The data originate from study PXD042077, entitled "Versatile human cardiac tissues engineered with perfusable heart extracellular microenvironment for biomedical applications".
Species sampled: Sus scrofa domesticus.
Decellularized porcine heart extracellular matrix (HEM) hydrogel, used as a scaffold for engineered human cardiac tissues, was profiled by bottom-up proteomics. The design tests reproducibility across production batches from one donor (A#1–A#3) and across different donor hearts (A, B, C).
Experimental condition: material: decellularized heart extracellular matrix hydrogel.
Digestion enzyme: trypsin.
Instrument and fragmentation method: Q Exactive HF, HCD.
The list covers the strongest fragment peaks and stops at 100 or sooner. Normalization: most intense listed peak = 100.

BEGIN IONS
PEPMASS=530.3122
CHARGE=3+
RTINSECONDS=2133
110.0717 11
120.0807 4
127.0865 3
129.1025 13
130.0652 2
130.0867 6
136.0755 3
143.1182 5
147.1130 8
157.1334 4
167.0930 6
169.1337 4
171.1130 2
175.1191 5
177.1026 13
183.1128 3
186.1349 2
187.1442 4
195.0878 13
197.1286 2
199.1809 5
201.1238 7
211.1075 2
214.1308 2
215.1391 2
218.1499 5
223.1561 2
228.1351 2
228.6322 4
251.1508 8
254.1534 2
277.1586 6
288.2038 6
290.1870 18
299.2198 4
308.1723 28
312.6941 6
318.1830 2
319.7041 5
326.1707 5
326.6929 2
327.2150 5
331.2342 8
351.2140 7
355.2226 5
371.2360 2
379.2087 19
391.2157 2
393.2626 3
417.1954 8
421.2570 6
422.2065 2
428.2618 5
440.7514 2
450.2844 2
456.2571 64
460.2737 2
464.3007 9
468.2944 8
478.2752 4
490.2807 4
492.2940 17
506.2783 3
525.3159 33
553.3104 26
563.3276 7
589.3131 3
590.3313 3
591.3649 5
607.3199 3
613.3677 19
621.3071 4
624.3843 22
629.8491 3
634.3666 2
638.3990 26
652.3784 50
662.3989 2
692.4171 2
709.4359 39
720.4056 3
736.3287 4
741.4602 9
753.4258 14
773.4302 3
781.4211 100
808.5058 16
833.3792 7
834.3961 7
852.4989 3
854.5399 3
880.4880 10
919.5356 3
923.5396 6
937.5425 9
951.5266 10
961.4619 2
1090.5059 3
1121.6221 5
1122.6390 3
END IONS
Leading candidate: [Carbamidomethyl]-RIEPVEVALGHLAK [0.85]; alternatively none of these [0.15]
Monoisotopic mass: 1587.9097 Da; Error: +3.2 ppm; Neutral mass: 1587.915 Da
Fragment ions:
| m/z | ion |
|---|---|
| 110.0717 | Imm-H |
| 129.1025 | y1-H2O |
| 130.0867 | y1-NH3 |
| 143.1182 | internal-VA-CO |
| 147.1130 | y1 |
| 167.0930 | internal-GH-CO |
| 169.1337 | internal-PV-CO |
| 171.1130 | internal-VA |
| 186.1349 | a1 |
| 195.0878 | internal-GH |
| 197.1286 | internal-PV |
| 201.1238 | y2-NH3 |
| 214.1308 | b1 |
| 218.1499 | y2 |
| 223.1561 | internal-HL-CO |
| 228.6322 | b3++ |
| 251.1508 | internal-HL |
| 277.1586 | b4++ |
| 299.2198 | a2 |
| 308.1723 | internal-LGH |
| 318.1830 | b5-NH3++ |
| 319.7041 | y6++ |
| 326.1707 | internal-EPV |
| 326.6929 | b5++ |
| 327.2150 | b2 |
| 331.2342 | y3 |
| 355.2226 | y7++ |
| 379.2087 | internal-ALGH |
| 391.2157 | b6++ |
| 421.2570 | internal-LGHL |
| 428.2618 | a3 |
| 440.7514 | b7++ |
| 450.2844 | y4-H2O |
| 456.2571 | b3 |
| 460.2737 | y9-H2O++ |
| 468.2944 | y4 |
| 525.3159 | y5 |
| 553.3104 | b4 |
| 624.3843 | a5 |
| 629.8491 | b11++ |
| 634.3666 | b5-H2O |
| 638.3990 | y6 |
| 652.3784 | b5 |
| 709.4359 | y7 |
| 753.4258 | a6 |
| 781.4211 | b6 |
| 808.5058 | y8 |
| 852.4989 | a7 |
| 880.4880 | b7 |
| 919.5356 | y9-H2O |
| 937.5425 | y9 |
| 951.5266 | b8 |